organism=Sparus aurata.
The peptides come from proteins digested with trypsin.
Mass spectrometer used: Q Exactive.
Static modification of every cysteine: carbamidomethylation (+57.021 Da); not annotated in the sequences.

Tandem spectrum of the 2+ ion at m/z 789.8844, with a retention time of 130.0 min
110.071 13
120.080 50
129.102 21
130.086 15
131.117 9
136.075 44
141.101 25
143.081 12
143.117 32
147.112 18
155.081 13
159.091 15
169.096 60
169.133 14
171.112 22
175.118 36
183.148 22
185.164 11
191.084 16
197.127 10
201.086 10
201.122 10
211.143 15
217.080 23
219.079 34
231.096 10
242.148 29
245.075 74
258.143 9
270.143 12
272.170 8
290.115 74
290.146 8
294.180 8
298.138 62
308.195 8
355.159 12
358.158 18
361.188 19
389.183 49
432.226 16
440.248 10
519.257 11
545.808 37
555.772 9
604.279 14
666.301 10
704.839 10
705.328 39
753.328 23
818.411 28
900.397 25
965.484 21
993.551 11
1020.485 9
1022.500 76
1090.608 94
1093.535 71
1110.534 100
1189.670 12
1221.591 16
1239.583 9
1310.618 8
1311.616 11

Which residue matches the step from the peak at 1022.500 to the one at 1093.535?
With a residue mass of 71.037, alanine (A) matches the gap of 71.035.

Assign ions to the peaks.
y1 at 175.118; y2 at 290.146; y5 at 604.279; y6 at 705.328; y7 at 818.411; y8 at 965.484; y9 at 1022.500; y10 at 1093.535; y11 at 1221.591; b2 at 245.075; b3 at 358.158; a2 at 217.080; immonium F at 120.080; immonium W at 159.091

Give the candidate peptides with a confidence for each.
- DELQAGFITAGWDR - 99%

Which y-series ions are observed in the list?
y1, y2, y5, y6, y7, y8, y9, y10 and y11.

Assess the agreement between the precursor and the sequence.
theoretical_mz=789.8810; error=+4.3 ppm.

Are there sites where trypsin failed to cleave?
Zero.

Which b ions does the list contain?
b2 and b3.